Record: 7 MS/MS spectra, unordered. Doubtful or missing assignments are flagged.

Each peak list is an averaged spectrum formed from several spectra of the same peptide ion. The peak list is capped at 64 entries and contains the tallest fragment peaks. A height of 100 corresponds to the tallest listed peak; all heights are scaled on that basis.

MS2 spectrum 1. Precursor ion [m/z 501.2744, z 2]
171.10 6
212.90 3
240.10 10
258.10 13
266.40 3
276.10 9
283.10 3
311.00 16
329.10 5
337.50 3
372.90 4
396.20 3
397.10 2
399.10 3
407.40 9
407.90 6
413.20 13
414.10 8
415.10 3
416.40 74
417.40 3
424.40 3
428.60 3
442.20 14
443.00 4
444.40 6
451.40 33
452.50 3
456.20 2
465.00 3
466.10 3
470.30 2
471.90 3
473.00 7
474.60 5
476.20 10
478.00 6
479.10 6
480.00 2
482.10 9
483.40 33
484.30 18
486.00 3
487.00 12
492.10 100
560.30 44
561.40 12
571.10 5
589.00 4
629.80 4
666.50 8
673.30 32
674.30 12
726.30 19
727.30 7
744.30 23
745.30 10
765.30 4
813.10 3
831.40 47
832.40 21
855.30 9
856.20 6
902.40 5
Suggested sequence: GLSALFHEK [secure, 99%]
Mods: none
Intensity explained: 64%
Bond coverage: 7 of 8
Order not shown by the fragments: G1-L2
Explained peaks:
| m/z | ion |
|---|---|
| 492.10 | precursor-H2O++ |
| 416.40 | y7++ |
| 831.40 | y7 |
| 560.30 | y4 |
| 673.30 | y5 |
| 744.30 | y6 |
| 832.40 | y7 13C |
| 726.30 | b7 |
| 442.20 | b5 |
| 413.20 | y3 |
| 258.10 | b3 |
| 674.30 | y5 13C |
| 561.40 | y4 13C |
| 240.10 | b3-H2O |
| 745.30 | y6 13C |
| 276.10 | y2 |
| 855.30 | b8 |
| 407.40 | y7-H2O++ |
| 856.20 | b8 13C |
| 171.10 | b2 |
| 329.10 | b4 |
| 396.20 | y3-NH3 |

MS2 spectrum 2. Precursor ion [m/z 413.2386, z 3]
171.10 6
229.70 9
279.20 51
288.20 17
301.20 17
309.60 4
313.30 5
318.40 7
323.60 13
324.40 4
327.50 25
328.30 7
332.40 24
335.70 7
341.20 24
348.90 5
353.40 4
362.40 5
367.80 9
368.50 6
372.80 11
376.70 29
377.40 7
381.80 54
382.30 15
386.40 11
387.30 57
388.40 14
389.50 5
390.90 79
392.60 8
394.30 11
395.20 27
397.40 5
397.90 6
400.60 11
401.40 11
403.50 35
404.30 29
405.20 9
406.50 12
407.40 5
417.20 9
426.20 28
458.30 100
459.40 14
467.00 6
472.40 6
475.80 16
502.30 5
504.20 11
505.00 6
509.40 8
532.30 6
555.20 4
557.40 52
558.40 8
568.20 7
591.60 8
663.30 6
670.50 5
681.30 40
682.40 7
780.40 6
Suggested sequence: GGHQTSIVAVLR [favoured, 80%]; else GGHQTSIVAVIR [outside chance, 20%]
The I/L forms fit the peaks equally well.
Explained peaks (best match):
| m/z | ion |
|---|---|
| 458.30 | y4 |
| 390.90 | b8++ |
| 387.30 | y3 |
| 381.80 | b8-H2O++ |
| 557.40 | y5 |
| 279.20 | y5++ |
| 681.30 | b7 |
| 426.20 | b9++ |
| 341.20 | b7++ |
| 332.40 | b7-H2O++ |
| 288.20 | y2 |
| 475.80 | b10++ |
| 388.40 | y3 13C |
| 459.40 | y4 13C |
| 394.30 | y11+++ |
| 417.20 | b9-H2O++ |
| 229.70 | y4++ |
| 558.40 | y5 13C |
| 568.20 | b6 |
| 682.40 | b7 13C |
| 335.70 | y6++ |
| 780.40 | b8 |
| 532.30 | b11++ |
| 663.30 | b7-H2O |
| 670.50 | y6 |

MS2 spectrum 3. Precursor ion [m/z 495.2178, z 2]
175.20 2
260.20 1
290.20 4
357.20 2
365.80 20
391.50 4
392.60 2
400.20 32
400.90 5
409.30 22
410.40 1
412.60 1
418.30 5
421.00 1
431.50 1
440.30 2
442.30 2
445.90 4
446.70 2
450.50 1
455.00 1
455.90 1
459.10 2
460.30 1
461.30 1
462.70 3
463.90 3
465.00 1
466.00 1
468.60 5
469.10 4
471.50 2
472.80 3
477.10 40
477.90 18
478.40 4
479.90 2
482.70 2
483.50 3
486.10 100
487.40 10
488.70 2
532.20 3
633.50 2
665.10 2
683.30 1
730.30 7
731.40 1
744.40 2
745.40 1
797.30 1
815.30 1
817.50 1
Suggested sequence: GDSPTNQDR [secure, 99%]
Mods: none
Intensity explained: 58%
Bond coverage: 7 of 8
Protein: Protein phosphatase 2C homolog 4 (ptc4, O14156)
Order not shown by the fragments: G1-D2
Explained peaks:
| m/z | ion |
|---|---|
| 486.10 | precursor-H2O++ |
| 400.20 | y3-H2O or y7-H2O++ |
| 409.30 | y7++ |
| 365.80 | y6++ |
| 730.30 | y6 |
| 418.30 | y3 |
| 290.20 | y2 |
| 532.20 | y4 |
| 175.20 | y1 |
| 633.50 | y5 |
| 357.20 | b4 |
| 731.40 | y6 13C |

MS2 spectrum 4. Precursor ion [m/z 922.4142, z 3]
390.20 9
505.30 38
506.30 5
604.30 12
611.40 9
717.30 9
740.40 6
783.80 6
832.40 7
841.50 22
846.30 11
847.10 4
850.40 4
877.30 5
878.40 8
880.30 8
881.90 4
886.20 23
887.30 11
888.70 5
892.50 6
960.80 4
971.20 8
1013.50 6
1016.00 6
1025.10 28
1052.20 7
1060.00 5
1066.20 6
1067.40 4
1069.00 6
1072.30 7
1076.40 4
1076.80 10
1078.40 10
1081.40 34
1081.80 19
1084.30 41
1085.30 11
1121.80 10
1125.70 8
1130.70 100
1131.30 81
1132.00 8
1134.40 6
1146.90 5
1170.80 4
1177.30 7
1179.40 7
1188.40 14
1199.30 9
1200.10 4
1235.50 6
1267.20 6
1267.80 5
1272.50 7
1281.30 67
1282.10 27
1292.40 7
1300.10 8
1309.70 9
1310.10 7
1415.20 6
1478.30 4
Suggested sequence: EGPTLIEC(cam)AIDTDDC(cam)TQELVDWGK [secure, 99%]
Mods: carbamidomethylation on C8 and carbamidomethylation on C15
Intensity explained: 57%
Bond coverage: 12 of 23
Protein: Probable pyruvate decarboxylase Pdc101 (pdc101, Q92345)
Order not shown by the fragments: E1-L5, C8-A9, T12-D14, C15-Q17, W22-K24
Explained peaks:
| m/z | ion |
|---|---|
| 1130.70 | b20++ |
| 1281.30 | b22++ or y22-H2O++ |
| 1084.30 | b10 |
| 505.30 | y4 |
| 1081.40 | b19++ |
| 1025.10 | b18++ |
| 841.50 | y14++ |
| 1188.40 | b21++ |
| 604.30 | y5 |
| 1085.30 | b10 13C |
| 846.30 | y7 |
| 1121.80 | b20-H2O++ |
| 1078.40 | y18++ |
| 717.30 | y6 |
| 390.20 | y3 |
| 1199.30 | b11 |
| 611.40 | b6 |
| 971.20 | b9 |
| 1013.50 | y17++ |
| 1134.40 | y19++ |
| 740.40 | b7 |
| 783.80 | y13++ |
| 1235.50 | y10 |
| 1016.00 | b18-H2O++ |
| 506.30 | y4 13C |

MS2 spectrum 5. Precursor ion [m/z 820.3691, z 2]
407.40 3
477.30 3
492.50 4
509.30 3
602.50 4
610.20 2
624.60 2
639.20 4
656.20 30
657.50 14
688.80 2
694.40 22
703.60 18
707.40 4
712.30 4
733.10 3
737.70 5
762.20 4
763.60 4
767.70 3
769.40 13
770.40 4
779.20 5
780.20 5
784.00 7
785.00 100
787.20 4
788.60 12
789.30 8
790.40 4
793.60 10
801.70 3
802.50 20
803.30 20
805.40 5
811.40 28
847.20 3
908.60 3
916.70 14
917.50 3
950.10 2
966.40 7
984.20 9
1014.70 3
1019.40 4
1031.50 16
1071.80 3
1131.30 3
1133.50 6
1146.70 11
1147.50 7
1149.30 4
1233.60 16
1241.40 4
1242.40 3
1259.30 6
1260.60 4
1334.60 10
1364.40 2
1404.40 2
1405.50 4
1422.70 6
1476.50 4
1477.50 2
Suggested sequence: AYATSDDFIM(ox)QYAK [secure, 99%]
Mods: oxidation on M10
Intensity explained: 61%
Bond coverage: 11 of 13
Protein: DNA-directed RNA polymerase III subunit rpc1 (rpc1, O94666)
Order not shown by the fragments: Q11-Y12, A13-K14
Explained peaks:
| m/z | ion |
|---|---|
| 785.00 | y13++ |
| 656.20 | y5 |
| 811.40 | precursor-H2O++ |
| 694.40 | y12-H2O++ |
| 703.60 | y12++ |
| 1031.50 | y8 |
| 1233.60 | y10 |
| 916.70 | y7 |
| 769.40 | y6 |
| 1146.70 | y9 |
| 1334.60 | y11 |
| 984.20 | b9 |
| 966.40 | b9-H2O |
| 1147.50 | y9 13C |
| 1422.70 | b12 |
| 770.40 | y6 13C |
| 1476.50 | b13-NH3 |
| 639.20 | y5-NH3 |
| 1241.40 | b11-H2O |
| 407.40 | b4 |
| 509.30 | y4 |
| 1477.50 | b13-NH3 13C |

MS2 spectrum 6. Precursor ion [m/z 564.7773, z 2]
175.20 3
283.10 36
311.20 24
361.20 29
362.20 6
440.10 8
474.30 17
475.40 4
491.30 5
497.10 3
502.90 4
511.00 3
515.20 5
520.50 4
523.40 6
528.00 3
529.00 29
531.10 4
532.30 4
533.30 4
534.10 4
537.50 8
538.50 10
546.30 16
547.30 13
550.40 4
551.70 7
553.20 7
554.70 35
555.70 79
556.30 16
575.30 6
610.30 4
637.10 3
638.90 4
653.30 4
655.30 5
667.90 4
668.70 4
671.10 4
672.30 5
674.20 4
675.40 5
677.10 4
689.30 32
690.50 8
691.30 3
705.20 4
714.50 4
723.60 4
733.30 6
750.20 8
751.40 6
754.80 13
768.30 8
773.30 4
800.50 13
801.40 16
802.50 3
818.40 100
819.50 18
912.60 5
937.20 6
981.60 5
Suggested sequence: FYENTIWR [secure, 99%]
Mods: none
Intensity explained: 59%
Bond coverage: 7 of 7
Protein: Nucleoporin nup132 (nup132, Q9UTH0)
Order not shown by the fragments: none
Explained peaks:
| m/z | ion |
|---|---|
| 818.40 | y6 |
| 555.70 | precursor-H2O++ |
| 283.10 | a2 |
| 689.30 | y5 |
| 361.20 | y2 |
| 311.20 | b2 |
| 819.50 | y6 13C |
| 474.30 | y3 |
| 801.40 | y6-NH3 |
| 800.50 | y6-H2O |
| 750.20 | b6-H2O |
| 768.30 | b6 |
| 440.10 | b3 |
| 575.30 | y4 |
| 362.20 | y2 13C |
| 655.30 | b5 |
| 981.60 | y7 |
| 672.30 | y5-NH3 |
| 475.40 | y3 13C |
| 175.20 | y1 |
| 802.50 | y6-NH3 13C |

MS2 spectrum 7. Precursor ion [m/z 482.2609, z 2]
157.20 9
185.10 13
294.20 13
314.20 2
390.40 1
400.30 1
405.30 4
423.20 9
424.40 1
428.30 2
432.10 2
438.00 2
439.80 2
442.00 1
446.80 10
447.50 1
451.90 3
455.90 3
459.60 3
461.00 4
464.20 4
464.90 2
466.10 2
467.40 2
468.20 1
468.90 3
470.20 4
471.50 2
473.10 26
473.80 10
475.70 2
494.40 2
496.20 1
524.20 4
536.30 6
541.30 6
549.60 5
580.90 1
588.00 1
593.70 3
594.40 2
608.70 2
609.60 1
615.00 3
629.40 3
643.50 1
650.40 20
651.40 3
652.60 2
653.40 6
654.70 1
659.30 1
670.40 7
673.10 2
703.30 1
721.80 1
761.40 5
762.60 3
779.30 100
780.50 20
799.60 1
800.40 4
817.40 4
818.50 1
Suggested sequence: ALENLEFK [secure, 99%]
Mods: none
Intensity explained: 70%
Bond coverage: 7 of 7
Protein: Negative cofactor 2 complex subunit beta (ncb2, O14348)
Order not shown by the fragments: none
Explained peaks:
| m/z | ion |
|---|---|
| 779.30 | y6 |
| 473.10 | precursor-H2O++ |
| 650.40 | y5 |
| 185.10 | b2 |
| 294.20 | y2 |
| 446.80 | y7++ |
| 423.20 | y3 |
| 157.20 | a2 |
| 670.40 | b6 |
| 541.30 | b5 |
| 536.30 | y4 |
| 653.40 | b6-NH3 |
| 761.40 | y6-H2O |
| 405.30 | y3-H2O |
| 800.40 | b7-NH3 |
| 524.20 | b5-NH3 |
| 817.40 | b7 |
| 762.60 | y6-H2O 13C |
| 651.40 | y5 13C |
| 428.30 | b4 |
| 314.20 | b3 |
| 424.40 | y3 13C |
| 818.50 | b7 13C |

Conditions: Taxon: Schizosaccharomyces pombe. MS2 fragmentation method: CID. Low-resolution MS/MS; allow 0.5 m/z on fragment masses.